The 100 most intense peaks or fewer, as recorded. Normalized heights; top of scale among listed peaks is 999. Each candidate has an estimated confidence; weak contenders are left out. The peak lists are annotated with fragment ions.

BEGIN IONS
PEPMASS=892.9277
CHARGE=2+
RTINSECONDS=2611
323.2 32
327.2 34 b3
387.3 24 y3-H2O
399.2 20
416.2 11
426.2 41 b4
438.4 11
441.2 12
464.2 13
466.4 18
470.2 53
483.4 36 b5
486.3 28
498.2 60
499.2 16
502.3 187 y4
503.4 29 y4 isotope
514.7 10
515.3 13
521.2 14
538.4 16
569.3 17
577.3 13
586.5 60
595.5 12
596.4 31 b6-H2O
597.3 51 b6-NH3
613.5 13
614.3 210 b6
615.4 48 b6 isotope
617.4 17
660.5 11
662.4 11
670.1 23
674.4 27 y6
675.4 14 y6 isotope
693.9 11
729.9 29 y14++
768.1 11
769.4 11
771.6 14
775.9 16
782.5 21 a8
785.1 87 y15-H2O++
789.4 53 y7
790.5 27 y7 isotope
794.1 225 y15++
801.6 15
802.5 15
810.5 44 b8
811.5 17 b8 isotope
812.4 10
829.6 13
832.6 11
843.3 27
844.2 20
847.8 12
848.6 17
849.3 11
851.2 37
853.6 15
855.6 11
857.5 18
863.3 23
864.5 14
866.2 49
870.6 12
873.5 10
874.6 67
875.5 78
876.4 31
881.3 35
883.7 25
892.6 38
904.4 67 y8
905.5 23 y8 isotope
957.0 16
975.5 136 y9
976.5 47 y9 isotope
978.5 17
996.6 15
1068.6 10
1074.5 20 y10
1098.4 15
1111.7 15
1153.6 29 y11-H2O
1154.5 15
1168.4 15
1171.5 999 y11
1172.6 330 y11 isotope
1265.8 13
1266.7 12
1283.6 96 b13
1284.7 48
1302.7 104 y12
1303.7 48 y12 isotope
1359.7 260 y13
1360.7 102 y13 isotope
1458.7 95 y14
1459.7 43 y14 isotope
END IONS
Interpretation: VVQVGMPVADDGDPETR
Assignment confidence: 99%
Could also be: -
Elemental formula: C74H121N21O28S | Precursor mass error: -0.1 ppm | Explained intensity: 73% | Backbone bonds with an ion: 11 of 16 | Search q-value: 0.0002 | Taxon: Haloferax volcanii | Neutral mass: 1783.841 Da | Order taken from the database: G12-D13, P14-R17

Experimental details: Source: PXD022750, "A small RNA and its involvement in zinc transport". Sampled organism(s): Haloferax volcanii. The sample: strain: H66; genotype: wild type; material: cells; extract: cytosolic fraction; medium: Hv-Ca medium with uracil; time: exponential phase (OD650 0.6-0.74). Cleavage enzyme: trypsin. Fragmentation was carried out by CID, with LTQ Orbitrap Velos as the instrument. The fragment scans are low resolution (about ±0.5 m/z).